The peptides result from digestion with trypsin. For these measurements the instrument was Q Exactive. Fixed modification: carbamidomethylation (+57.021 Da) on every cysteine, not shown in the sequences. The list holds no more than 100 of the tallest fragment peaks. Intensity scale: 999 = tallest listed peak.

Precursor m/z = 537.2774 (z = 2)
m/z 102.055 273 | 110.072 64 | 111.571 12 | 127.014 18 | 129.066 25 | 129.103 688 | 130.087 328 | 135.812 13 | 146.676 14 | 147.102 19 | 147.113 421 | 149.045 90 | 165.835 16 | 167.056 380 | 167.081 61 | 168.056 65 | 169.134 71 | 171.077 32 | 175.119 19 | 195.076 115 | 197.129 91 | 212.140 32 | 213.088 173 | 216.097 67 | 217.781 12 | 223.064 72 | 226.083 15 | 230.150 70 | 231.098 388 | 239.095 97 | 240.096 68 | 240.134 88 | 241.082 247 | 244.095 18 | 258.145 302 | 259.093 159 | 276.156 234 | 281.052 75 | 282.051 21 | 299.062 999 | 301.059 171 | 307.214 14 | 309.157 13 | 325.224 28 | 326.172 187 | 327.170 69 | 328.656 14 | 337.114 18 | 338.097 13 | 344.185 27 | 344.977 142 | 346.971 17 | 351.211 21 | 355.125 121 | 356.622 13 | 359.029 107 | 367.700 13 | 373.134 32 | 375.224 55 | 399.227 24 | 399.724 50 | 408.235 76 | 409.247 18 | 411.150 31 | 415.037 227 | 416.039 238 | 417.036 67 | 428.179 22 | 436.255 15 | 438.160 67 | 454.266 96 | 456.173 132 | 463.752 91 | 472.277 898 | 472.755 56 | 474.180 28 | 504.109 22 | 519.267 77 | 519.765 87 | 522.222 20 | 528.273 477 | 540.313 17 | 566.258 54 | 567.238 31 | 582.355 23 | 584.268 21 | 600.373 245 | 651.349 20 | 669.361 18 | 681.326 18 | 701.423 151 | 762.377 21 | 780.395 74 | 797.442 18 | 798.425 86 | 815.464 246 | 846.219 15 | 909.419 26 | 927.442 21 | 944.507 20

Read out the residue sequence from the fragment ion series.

The 2+ precursor ion, m/z 537.2774, has neutral mass 1072.540 Da.

With water plus a proton (19.018) as the starting point, the y ladder from the C-terminus reads:
y1 147.113: +128.095 = K
y2 276.156: +129.043 = E
y3 375.224: +99.068 = V
y4 472.277: +97.053 = P
y5 600.373: +128.096 = K
y6 701.423: +101.050 = T
y7 815.464: +114.041 = N
y8 944.507: +129.043 = E
Taking the last y ion from MH+ leaves 129.04 = E

b series read N-terminus first; origin at a proton (1.007):
b2 259.093: +258.086 = possibly E + E
b3 373.134: +114.041 = N
b4 474.180: +101.046 = T
b(n) 927.442: +453.262 = residues not identified by this step
Interval from the last b ion to the full peptide (MH+ less H2O): 128.09 = K

The spectrum matches EENTKPVEK, whose calculated mass is 1072.540 Da.

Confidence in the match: 99%
Peaks accounted for: 102.055 (a1+), 129.103 (y1-H2O+), 130.087 (y1-NH3+), 147.113 (y1+), 169.134 (int PV-CO), 197.129 (int PV), 212.140 (int TK-H2O), 216.097 (int NT), 226.083 (int EN-H2O), 230.150 (int TK), 231.098 (a2+), 241.082 (b2-H2O+), 244.095 (int EN), 258.145 (y2-H2O+), 259.093 (b2+), 276.156 (y2+), 325.224 (int KPV), 326.172 (int PVE), 351.211 (y6++), 355.125 (b3-H2O+), 373.134 (b3+), 375.224 (y3+), 399.227 (y7-H2O++), 399.724 (y7-NH3++), 408.235 (y7++), 454.266 (y4-H2O+), 456.173 (b4-H2O+), 463.752 (y8-H2O++), 472.277 (y4+), 472.755 (y8++), 474.180 (b4+), 528.273 (p-H2O++), 584.268 (b5-H2O+), 600.373 (y5+), 681.326 (b6-H2O+), 701.423 (y6+), 780.395 (b7-H2O+), 815.464 (y7+), 927.442 (b8+), 944.507 (y8+)